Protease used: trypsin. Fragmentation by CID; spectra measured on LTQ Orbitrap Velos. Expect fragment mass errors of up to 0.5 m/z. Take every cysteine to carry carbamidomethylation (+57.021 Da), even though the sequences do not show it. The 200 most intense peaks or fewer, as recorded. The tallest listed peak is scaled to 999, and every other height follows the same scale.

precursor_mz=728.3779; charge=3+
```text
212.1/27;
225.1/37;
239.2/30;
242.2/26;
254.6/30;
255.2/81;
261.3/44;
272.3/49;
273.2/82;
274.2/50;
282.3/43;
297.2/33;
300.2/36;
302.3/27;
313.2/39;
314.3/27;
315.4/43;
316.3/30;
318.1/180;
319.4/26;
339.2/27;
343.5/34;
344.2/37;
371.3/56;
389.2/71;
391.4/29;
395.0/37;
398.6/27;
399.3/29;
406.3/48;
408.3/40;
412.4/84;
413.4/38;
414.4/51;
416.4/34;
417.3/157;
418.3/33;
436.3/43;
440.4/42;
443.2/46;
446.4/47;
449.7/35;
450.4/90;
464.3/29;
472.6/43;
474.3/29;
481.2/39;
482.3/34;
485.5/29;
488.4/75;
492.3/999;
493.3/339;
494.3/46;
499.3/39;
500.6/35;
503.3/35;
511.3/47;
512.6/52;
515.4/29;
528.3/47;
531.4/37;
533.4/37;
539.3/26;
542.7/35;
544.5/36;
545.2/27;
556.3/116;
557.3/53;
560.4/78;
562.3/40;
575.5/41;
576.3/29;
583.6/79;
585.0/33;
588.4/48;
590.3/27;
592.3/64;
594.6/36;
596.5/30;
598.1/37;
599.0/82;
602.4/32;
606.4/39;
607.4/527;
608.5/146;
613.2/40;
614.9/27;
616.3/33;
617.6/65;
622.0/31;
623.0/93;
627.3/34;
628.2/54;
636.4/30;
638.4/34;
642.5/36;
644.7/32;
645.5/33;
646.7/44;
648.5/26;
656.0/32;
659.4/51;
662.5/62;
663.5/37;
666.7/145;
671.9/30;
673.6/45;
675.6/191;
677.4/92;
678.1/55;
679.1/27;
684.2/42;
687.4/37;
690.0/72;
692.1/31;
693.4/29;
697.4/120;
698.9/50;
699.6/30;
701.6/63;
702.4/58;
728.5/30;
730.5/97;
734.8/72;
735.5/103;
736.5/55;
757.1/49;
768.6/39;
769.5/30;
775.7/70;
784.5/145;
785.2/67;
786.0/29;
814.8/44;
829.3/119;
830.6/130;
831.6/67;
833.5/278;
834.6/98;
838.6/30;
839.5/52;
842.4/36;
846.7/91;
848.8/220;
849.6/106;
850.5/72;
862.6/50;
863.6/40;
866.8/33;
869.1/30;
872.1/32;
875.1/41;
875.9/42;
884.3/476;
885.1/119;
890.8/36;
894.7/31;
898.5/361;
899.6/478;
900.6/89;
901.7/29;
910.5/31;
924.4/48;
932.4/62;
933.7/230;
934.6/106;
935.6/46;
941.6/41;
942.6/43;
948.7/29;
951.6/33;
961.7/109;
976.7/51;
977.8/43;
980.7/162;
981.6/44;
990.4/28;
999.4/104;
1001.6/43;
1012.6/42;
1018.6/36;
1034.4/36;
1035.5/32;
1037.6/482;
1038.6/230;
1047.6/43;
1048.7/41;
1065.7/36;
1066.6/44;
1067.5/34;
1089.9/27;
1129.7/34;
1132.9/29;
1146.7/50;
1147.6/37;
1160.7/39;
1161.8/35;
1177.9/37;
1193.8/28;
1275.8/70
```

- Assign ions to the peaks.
  y2-NH3 (255.2), y2 (272.3), b3 (318.1), b4 or y3-H2O (417.3), b5 (488.4), y4 (492.3), y4 13C (493.3), y5 (607.4), y5 13C (608.5), y17+++ (623.0), y12++ (677.4), b7-H2O (697.4), y14++ (784.5), b8 (830.6), b8 13C (831.6), y7 (833.5), y7 13C (834.6), b16++ (846.7), y15++ (848.8), y16++ (884.3), y17++ (933.7), y8 (980.7), y8 13C (981.6), y18++ (999.4), b10 (1018.6), y9 (1037.6), y9 13C (1038.6), b11 (1146.7), b11 13C (1147.6)

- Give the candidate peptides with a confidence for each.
  DAMVAKVDTSKGFLIDGYPR
Chance of being right: 99%
Next best: none

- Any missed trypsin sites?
  The number of missed sites is 2: after K6 and K11.